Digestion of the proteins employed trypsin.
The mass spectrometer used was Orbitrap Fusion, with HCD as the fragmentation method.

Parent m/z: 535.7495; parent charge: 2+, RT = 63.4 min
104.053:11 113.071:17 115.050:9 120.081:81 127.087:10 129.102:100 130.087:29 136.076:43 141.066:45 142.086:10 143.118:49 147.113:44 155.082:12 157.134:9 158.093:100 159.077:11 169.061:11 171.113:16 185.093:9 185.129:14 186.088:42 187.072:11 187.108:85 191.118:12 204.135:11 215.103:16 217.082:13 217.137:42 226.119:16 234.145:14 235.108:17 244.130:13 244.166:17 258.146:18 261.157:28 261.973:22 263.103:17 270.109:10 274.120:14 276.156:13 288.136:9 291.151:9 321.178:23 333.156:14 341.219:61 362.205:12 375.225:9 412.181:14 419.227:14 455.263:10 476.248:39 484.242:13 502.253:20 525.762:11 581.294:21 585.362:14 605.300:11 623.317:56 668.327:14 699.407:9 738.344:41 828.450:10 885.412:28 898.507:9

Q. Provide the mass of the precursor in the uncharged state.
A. Applying (m/z − 1.00728) × 2 yields 1069.484 Da.

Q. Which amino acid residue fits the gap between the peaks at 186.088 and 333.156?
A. The spacing comes out at 147.068. That corresponds to phenylalanine (F), residue mass 147.068.

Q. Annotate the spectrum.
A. y1 = 147.113, y2 = 261.157, y3 = 362.205, y4 = 419.227, y5 = 476.248, y6 = 623.317, y7 = 738.344, y8 = 885.412, b2 = 186.088, b3 = 333.156, y1-H2O = 129.102, y1-NH3 = 130.087, y2-NH3 = 244.130, y6-H2O = 605.300, b2-NH3 = 169.061, a2 = 158.093, immonium F = 120.081

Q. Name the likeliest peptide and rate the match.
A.
- NAFDFGGTNK	confident

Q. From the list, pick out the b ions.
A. b2 and b3.

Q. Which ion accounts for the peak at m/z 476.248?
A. The peak at m/z 476.248 is the ion y5, which here means the last 5 residues (GGTNK), charge 1+.

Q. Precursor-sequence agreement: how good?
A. The calculated m/z comes out at 535.7487, for an error of +1.5 ppm.